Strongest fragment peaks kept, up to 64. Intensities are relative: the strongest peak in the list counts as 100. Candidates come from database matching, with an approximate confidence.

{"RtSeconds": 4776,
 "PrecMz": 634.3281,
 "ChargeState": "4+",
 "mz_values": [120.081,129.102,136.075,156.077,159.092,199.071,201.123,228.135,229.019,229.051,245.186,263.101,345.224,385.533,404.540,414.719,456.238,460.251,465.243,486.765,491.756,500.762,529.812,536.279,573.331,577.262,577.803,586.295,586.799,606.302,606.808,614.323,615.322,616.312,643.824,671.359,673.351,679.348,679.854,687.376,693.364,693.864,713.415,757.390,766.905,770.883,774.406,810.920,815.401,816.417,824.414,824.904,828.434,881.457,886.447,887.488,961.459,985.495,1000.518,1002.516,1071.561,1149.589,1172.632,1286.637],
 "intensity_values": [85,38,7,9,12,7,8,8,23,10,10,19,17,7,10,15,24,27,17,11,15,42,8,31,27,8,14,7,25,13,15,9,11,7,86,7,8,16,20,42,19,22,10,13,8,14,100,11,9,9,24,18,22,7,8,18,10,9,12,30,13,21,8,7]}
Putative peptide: KRGTGGVD(+57.02)TAATGGVFDISNLDRLG - 0.30; K(+57.02)RGTGGVDTAATGGVFDISNLDRLG - 0.10
Same sequence; the site is what is uncertain.
Measured neutral mass: 2533.283 Da
Peak assignments, taking the likeliest candidate:
  120.081 F immonium
  201.123 internal IS
  228.135 internal NL
  263.101 internal FD
  345.224 y3
  414.719 b8^2
  456.238 b9-18^2
  460.251 y4
  465.243 b9^2
  491.756 b10-18^2
  500.762 b10^2
  536.279 b11^2
  573.331 y5
  577.803 b12-18^2
  586.799 b12^2
  606.302 b13-18^2
  606.808 b13-17^2
  615.322 b13^2
  616.312 y11-17^2
  643.824 b14^2
  673.351 y13-17^2
  687.376 y6
  693.364 b15^2
  693.864 b15^2 iso1
  757.390 y7-17
  766.905 b16^2
  774.406 y7
  815.401 b17-18^2
  824.414 b17^2
  828.434 b8
  887.488 y8
  985.495 y9-17
  1000.518 b10
  1002.516 y9
  1071.561 b11
  1149.589 y10
  1286.637 b14

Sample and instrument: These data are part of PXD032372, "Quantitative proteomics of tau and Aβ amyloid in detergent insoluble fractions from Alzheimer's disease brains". Species of origin: Homo sapiens. The sample: material: frontal cortex; clinical group: Alzheimer's disease. The proteins were cleaved with Lys-N. Run on Orbitrap Eclipse, fragmented with HCD.